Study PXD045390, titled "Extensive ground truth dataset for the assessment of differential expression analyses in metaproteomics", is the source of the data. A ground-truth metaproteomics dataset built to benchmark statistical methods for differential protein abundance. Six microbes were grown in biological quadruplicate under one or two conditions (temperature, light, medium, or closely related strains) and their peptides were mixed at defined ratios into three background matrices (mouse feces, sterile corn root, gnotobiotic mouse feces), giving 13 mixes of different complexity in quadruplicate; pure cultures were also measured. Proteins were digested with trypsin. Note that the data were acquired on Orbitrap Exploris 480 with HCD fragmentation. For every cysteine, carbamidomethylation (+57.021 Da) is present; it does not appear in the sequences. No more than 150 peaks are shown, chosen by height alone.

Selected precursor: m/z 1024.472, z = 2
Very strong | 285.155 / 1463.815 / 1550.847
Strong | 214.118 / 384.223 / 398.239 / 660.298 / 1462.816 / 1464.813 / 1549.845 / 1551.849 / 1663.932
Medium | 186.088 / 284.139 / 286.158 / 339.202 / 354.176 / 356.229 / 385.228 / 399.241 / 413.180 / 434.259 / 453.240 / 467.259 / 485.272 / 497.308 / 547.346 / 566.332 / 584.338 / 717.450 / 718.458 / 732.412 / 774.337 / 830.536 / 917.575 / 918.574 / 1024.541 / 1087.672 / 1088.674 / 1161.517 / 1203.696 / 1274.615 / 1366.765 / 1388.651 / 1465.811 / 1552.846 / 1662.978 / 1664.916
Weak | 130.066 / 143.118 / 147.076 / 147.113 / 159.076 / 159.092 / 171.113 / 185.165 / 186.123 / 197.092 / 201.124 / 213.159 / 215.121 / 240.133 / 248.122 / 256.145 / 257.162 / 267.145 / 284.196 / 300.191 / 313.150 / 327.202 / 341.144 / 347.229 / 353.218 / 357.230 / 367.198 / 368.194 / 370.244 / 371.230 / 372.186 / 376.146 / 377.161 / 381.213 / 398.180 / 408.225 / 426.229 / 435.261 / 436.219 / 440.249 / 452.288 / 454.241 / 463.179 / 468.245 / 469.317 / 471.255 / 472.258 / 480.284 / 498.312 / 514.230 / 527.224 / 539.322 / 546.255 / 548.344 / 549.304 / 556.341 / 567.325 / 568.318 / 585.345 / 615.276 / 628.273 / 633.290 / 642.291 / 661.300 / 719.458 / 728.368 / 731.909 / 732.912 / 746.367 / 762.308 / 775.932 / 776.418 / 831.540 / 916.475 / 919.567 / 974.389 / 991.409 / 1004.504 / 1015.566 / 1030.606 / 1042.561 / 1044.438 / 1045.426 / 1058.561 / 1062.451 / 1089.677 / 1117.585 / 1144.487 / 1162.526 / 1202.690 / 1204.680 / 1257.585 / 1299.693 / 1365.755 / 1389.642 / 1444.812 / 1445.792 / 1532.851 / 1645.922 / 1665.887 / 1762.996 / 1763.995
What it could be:
#1 NVGDFNDTGAAVINPWETGA (prob. 0.90)
PTMs: none; Cleavages seen: 10 of 19; Source protein: Ribonuclease VapC (vapC, Q1M8R2); Position in protein: 116-135; Species: Rhizobium johnstonii
Assigned peaks: 214.12 b2, 660.30 y6, 774.34 y7, 1388.65 b14, 1161.52 b12, 1274.62 b13, 186.12 a2, 1062.45 b11, 248.12 y3, 1045.43 b11-NH3, 642.29 y6-H2O, 1144.49 b12-NH3, 215.12 b2+i, 159.09 W immonium, 661.30 y6+i, 1389.64 b14+i, 147.08 y2, 1162.53 b12+i, 991.41 b10, 762.31 b7, 974.39 b10-NH3, 377.16 y4, 1257.59 b13-NH3, 197.09 b2-NH3, 1044.44 b11-H2O
Probable second peptide in the scan: VNAVLSPYDGLSIGIISSLK [z=2] - 147.11 y1, 285.16 b3, 347.23 y3, 384.22 b4, 434.26 y4, 497.31 b5, 547.35 y5, 584.34 b6, 717.45 y7, 830.54 y8, 1087.67 y11, 1365.76 y13, 1462.82 y14, 1549.85 y15